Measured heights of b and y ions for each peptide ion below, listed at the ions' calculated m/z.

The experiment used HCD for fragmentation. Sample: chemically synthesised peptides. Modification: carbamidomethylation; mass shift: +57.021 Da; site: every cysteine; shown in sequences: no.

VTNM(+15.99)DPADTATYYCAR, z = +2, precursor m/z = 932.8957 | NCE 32
175.119|0.05 [y1]
201.123|0.03 [b2]
246.156|0.03 [y2]
315.166|0.07 [b3]
406.187|0.09 [y3]
462.202|0.05 [b4]
569.250|0.15 [y4]
577.229|0.06 [b5]
644.785|0.07 [y11^2+]
732.313|0.12 [y5]
833.361|0.17 [y6]
883.361|0.02 [y15^2+]
904.398|0.17 [y7]
1005.446|0.33 [y8]
1120.473|0.18 [y9]
1191.510|0.11 [y10]
1288.563|1.00 [y11]
1403.590|0.19 [y12]
1550.625|0.02 [y13]

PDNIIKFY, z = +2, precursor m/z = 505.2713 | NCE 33
182.081|0.98 [y1]
213.087|0.48 [b2]
327.130|1.00 [b3]
329.150|0.45 [y2]
414.734|0.11 [b7^2+]
440.214|0.80 [b4]
457.245|0.52 [y3]
553.298|0.24 [b5]
570.329|0.25 [y4]
681.393|0.08 [b6]
797.456|0.15 [y6]
912.483|0.19 [y7]

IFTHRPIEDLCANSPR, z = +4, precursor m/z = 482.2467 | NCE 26
175.119|0.05 [y1]
180.106|0.02 [y3^2+]
237.127|0.02 [y4^2+]
261.160|0.05 [b2]
272.172|0.17 [y2]
272.646|0.01 [y5^2+]
352.661|0.03 [y6^2+]
359.204|0.34 [y3]
362.207|0.01 [b3]
370.529|0.03 [b9^3+]
473.247|0.60 [y4]
476.574|0.27 [y12^3+]
497.777|0.03 [b8^2+]
544.284|0.41 [y5]
552.272|0.03 [b14^3+]
555.291|1.00 [b9^2+]
555.942|0.02 [y14^3+]
611.833|0.71 [b10^2+]
655.367|0.03 [b5]
691.848|0.28 [b11^2+]
704.314|0.06 [y6]
727.366|0.07 [b12^2+]
784.388|0.02 [b13^2+]
1109.574|0.04 [b9]
1222.658|0.02 [b10]

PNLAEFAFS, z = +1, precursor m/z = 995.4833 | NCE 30
212.103|0.94 [b2]
253.118|0.05 [y2]
325.187|1.00 [b3]
396.224|0.48 [b4]
471.224|0.02 [y4]
525.267|0.54 [b5]
672.335|0.31 [b6]
743.372|0.25 [b7]
890.441|0.03 [b8]

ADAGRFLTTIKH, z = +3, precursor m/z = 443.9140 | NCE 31
156.077|1.00 [y1]
187.071|0.26 [b2]
249.655|0.03 [y4^2+]
258.108|0.02 [b3]
284.172|0.14 [y2]
300.179|0.04 [y5^2+]
397.256|0.05 [y3]
471.231|0.02 [b5]
498.303|0.08 [y4]
536.817|0.12 [y9^2+]
572.335|0.44 [y10^2+]
599.351|0.11 [y5]
618.299|0.06 [b6]
629.849|0.30 [y11^2+]
731.383|0.04 [b7]

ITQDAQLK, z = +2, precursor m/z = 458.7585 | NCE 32
147.113|0.16 [y1]
215.139|0.34 [b2]
260.197|0.17 [y2]
351.693|0.04 [y6^2+]
388.255|0.09 [y3]
402.217|0.11 [y7^2+]
458.225|0.27 [b4]
529.262|0.03 [b5]
574.320|0.56 [y5]
657.320|0.05 [b6]
702.378|0.71 [y6]
803.426|1.00 [y7]

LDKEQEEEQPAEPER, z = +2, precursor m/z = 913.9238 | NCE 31
175.119|0.14 [y1]
229.118|0.03 [b2]
357.213|0.07 [b3]
401.214|0.75 [y3]
486.256|0.23 [b4]
530.257|0.11 [y4]
601.294|0.06 [y5]
614.314|0.11 [b5]
698.347|1.00 [y6]
743.357|0.10 [b6]
799.868|0.40 [y13^2+]
826.405|0.23 [y7]
857.382|0.12 [y14^2+]
872.400|0.08 [b7]
955.448|0.22 [y8]
1001.442|0.10 [b8]
1084.491|0.27 [y9]
1129.501|0.24 [b9]
1213.533|0.31 [y10]
1297.591|0.05 [b11]
1341.592|0.30 [y11]
1426.633|0.17 [b12]
1470.634|0.24 [y12]
1598.729|0.01 [y13]
1652.729|0.02 [b14]

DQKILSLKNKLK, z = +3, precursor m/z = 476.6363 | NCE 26
147.113|0.29 [y1]
244.093|0.32 [b2]
260.197|0.08 [y2]
315.719|0.05 [y5^2+]
343.198|0.03 [b6^2+]
372.188|0.05 [b3]
372.261|0.05 [y6^2+]
415.777|0.11 [y7^2+]
472.319|0.18 [y8^2+]
485.272|0.11 [b4]
502.335|0.18 [y4]
528.861|0.34 [y9^2+]
584.856|0.11 [b10^2+]
592.908|1.00 [y10^2+]
598.356|0.05 [b5]
630.430|0.13 [y5]
641.398|0.16 [b11^2+]
656.937|0.05 [y11^2+]
685.388|0.05 [b6]
743.514|0.05 [y6]
830.546|0.05 [y7]
943.630|0.03 [y8]

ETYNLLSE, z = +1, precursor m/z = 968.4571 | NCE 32
231.098|0.24 [b2]
235.092|0.26 [y2]
394.161|0.21 [b3]
508.204|0.45 [b4]
621.288|1.00 [b5]

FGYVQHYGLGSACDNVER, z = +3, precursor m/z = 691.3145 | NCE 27
175.119|0.20 [y1]
205.097|0.33 [b2]
304.162|0.17 [y2]
366.677|0.02 [b6^2+]
368.160|0.34 [b3]
396.669|0.36 [y6^2+]
403.230|0.11 [y3]
432.187|0.18 [y7^2+]
448.208|0.03 [b7^2+]
467.229|0.05 [b4]
475.703|0.07 [y8^2+]
476.719|0.07 [b8^2+]
504.214|0.07 [y9^2+]
517.273|0.38 [y4]
533.261|0.04 [b9^2+]
560.756|0.04 [y10^2+]
561.772|0.05 [b10^2+]
589.267|0.02 [y11^2+]
595.287|0.02 [b5]
605.288|0.08 [b11^2+]
632.300|0.68 [y5]
640.807|0.03 [b12^2+]
670.799|0.06 [y12^2+]
720.822|0.01 [b13^2+]
732.346|0.12 [b6]
739.328|0.28 [y13^2+]
778.335|0.03 [b14^2+]
792.331|1.00 [y6]
803.357|0.15 [y14^2+]
835.357|0.04 [b15^2+]
852.892|0.46 [y15^2+]
863.368|0.46 [y7]
884.891|0.02 [b16^2+]
895.410|0.09 [b7]
934.423|0.48 [y16^2+]
950.400|0.24 [y8]
952.431|0.22 [b8]
962.934|0.76 [y17^2+]
1007.421|0.59 [y9]
1065.515|0.20 [b9]
1120.505|0.07 [y10]
1122.537|0.11 [b10]
1177.527|0.25 [y11]
1209.569|0.05 [b11]
1280.606|0.06 [b12]
1340.590|0.14 [y12]
1477.649|0.04 [y13]

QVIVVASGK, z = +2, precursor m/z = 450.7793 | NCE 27
147.113|0.05 [y1]
204.134|0.12 [y2]
228.134|0.23 [b2]
280.674|0.04 [y6^2+]
291.166|0.24 [y3]
337.216|0.08 [y7^2+]
341.218|0.04 [b3]
362.203|0.54 [y4]
461.272|0.94 [y5]
560.340|0.86 [y6]
673.424|1.00 [y7]
754.446|0.02 [b8]
772.493|0.06 [y8]

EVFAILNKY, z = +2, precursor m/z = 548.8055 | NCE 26
182.081|0.60 [y1]
229.118|0.42 [b2]
310.176|0.27 [y2]
376.187|0.13 [b3]
424.219|0.27 [y3]
434.750|0.14 [y7^2+]
447.224|0.21 [b4]
537.303|0.76 [y4]
650.387|0.68 [y5]
721.424|0.60 [y6]
868.493|1.00 [y7]